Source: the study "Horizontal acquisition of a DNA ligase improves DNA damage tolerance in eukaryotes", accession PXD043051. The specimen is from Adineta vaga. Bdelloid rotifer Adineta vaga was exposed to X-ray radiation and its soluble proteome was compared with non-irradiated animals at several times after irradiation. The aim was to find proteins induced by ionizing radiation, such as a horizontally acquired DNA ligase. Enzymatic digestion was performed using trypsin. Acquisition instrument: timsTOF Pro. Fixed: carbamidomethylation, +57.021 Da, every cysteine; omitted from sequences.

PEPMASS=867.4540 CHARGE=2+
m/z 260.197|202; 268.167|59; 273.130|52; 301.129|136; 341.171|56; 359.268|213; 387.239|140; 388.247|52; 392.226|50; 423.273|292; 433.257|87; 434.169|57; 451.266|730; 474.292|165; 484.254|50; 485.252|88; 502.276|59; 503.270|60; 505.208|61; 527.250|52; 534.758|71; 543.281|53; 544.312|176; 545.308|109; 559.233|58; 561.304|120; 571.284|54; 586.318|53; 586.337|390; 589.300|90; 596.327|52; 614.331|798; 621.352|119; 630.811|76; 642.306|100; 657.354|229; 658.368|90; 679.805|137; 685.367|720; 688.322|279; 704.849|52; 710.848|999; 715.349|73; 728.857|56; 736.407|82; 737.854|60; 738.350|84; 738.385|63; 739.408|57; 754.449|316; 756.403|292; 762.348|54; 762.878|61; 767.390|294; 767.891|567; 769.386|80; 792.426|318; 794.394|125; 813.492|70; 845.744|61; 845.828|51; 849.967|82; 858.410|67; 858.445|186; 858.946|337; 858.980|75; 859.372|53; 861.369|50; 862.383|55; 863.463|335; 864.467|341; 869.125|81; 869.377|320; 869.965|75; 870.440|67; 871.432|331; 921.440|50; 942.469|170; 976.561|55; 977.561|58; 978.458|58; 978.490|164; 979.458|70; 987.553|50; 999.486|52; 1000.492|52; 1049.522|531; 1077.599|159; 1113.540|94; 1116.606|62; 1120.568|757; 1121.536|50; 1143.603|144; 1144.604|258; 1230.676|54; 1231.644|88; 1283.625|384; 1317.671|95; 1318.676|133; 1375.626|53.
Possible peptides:
1. SLLHYAADAGNFDVLK, probability 99%
Modified residues: none | Elemental formula: C79H120N20O24 | Precursor error: +8.7 ppm | Intensity explained: 63% | Bonds covered: 14 of 15 | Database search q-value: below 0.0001 | Observed mass: 1732.893 Da | Stretches of unproven order: S1-L2
Fragment annotation: {"y2": 260.197, "int HY": 301.129, "y3": 359.268, "a4": 423.273, "b4-H2O": 433.257, "int GNFD": 434.169, "b4": 451.266, "y4": 474.292, "int LHYA": 485.252, "a5": 586.337, "b5": 614.331, "b12(2+)": 630.811, "b13-NH3(2+)": 679.805, "b6": 685.367, "b13(2+)": 688.322, "y13(2+)": 710.848, "b14(2+)": 737.854, "b14(2+) iso1": 738.350, "b7": 756.403, "y14(2+)": 767.390, "y7": 792.426, "b15(2+)": 794.394, "p-H2O(2+)": 858.445, "p-H2O(2+) iso1": 858.946, "y8": 863.463, "y8 iso1": 864.467, "b8": 871.432, "b9": 942.469, "y9": 978.490, "b10": 999.486, "b10 iso1": 1000.492, "y10": 1049.522, "b11": 1113.540, "y11": 1120.568, "y12": 1283.625, "b13": 1375.626}